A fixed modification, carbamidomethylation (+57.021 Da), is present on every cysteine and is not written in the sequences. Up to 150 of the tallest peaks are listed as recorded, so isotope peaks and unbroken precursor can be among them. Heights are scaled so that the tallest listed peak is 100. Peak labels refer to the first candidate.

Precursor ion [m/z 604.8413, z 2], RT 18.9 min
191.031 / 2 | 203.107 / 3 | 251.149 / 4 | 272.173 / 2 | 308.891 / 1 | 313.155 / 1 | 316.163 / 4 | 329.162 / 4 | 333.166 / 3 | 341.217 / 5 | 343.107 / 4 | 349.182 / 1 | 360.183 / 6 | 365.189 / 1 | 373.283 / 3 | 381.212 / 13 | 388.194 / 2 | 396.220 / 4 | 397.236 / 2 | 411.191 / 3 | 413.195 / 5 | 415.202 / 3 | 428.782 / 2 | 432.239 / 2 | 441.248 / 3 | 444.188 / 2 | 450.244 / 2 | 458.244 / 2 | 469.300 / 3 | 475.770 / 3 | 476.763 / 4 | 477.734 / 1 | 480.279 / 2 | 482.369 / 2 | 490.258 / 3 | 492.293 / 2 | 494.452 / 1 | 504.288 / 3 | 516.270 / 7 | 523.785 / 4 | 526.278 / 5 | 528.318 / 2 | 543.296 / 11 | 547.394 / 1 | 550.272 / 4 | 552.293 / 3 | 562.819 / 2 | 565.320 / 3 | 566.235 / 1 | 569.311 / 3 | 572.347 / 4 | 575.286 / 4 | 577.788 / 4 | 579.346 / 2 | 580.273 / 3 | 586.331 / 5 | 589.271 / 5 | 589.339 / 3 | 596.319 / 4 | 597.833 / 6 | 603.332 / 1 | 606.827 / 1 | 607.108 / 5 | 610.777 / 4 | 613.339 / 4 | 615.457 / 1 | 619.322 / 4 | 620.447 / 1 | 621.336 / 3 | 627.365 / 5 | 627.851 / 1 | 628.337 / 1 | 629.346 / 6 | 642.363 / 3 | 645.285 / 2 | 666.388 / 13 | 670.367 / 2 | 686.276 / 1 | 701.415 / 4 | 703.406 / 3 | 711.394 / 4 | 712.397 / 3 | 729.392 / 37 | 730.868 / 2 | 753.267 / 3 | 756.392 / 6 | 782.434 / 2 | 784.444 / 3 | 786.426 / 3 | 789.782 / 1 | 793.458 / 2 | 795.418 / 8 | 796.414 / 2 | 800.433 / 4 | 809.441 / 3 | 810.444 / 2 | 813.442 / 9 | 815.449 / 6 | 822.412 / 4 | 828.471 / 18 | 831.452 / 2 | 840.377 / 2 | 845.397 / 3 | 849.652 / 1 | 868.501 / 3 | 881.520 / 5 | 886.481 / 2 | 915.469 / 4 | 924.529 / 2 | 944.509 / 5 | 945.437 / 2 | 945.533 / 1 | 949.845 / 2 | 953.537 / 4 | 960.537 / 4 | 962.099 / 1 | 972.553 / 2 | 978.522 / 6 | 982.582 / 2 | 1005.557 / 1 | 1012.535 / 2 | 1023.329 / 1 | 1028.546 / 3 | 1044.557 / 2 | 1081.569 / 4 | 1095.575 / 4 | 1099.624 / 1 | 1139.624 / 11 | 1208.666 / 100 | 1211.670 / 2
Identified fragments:
381.21,y(3)
480.28,y(4)
579.35,y(5)
666.39,y(6)
813.44,y(7)
1095.58,y(10)
396.22,b(4)
543.30,b(5)
729.39,b(7)
828.47,b(8)
924.53,y(8)-17
711.39,b(7)-18
1044.56,b(10)-18
596.32,p-17(2+)
1208.67,p
712.40,b(7)-18+i
Sequence: LD[Dehydrated]GKFSVVYAK
ID confidence: strong
Other contenders: none found
PTMs: dehydration on D2; Backbone bonds with an ion: 6 of 10; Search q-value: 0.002; Species: Homo sapiens; Order not shown by the fragments: D2-K4, Y9-K11

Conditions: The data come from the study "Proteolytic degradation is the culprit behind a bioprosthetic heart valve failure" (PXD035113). Organism of origin: Homo sapiens. Proteolysis: trypsin. Source instrument: maXis.